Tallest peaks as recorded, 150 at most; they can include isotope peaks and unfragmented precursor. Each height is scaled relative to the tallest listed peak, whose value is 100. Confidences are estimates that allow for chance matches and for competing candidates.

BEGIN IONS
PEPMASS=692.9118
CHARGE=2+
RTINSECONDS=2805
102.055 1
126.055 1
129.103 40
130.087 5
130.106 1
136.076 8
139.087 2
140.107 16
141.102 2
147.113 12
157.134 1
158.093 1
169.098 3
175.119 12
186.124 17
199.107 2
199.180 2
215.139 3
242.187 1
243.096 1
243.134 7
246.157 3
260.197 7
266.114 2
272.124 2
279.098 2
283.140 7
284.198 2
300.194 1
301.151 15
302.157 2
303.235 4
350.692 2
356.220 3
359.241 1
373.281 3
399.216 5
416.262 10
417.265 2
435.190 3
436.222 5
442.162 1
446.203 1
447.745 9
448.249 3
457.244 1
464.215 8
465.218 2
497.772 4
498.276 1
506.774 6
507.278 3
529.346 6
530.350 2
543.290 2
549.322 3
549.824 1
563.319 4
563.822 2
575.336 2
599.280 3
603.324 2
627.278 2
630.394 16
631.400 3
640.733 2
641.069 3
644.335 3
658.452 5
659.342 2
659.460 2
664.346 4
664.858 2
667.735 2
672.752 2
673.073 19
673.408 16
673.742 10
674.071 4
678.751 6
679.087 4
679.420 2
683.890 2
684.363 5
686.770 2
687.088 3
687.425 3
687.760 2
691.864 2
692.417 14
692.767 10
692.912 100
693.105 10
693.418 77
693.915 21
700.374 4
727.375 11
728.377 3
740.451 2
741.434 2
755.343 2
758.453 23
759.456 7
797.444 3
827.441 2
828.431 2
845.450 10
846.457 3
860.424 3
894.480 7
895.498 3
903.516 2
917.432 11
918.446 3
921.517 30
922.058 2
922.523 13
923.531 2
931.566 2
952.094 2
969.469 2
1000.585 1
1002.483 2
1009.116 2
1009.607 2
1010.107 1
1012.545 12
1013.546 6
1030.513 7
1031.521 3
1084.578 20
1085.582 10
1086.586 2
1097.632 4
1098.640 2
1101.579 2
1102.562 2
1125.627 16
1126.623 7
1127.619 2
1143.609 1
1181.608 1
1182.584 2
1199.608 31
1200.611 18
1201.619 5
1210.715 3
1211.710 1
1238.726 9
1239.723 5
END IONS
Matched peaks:
mz,ion
147.113,y1 +K
260.197,y2 +I
373.281,y3 +L
658.452,y5 +TK[Propionyl]
727.375,b7
1012.545,b9 +TK[Propionyl]
506.774,b9 2+
1125.627,b10 +L
563.319,b10 2+
130.087,y1-NH3
242.187,y2-H2O
1210.715,y10-H2O
139.087,b2-H2O
497.772,b9-H2O 2+
129.103,a2
186.124,a3
1097.632,a10
692.912,precursor 2+
102.055,E immonium
130.106,a2 isotope
498.276,b9-H2O 2+ isotope
507.278,b9 2+ isotope
563.822,b10 2+ isotope
659.460,y5 isotope
693.418,precursor 2+ isotope
693.915,precursor 2+ 2nd isotope
728.377,b7 isotope
1013.546,b9 isotope
1098.640,a10 isotope
1126.623,b10 isotope
1127.619,b10 2nd isotope
1211.710,y10-H2O isotope
First choice: VGGRLEDTK[Propionyl]LIK (40%)
Observed mass: 1383.809 Da

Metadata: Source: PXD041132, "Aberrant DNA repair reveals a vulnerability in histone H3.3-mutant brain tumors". In terms of species, the sample is from Homo sapiens. The proteins were cleaved with trypsin. Note that the data were acquired on Q Exactive HF with HCD fragmentation.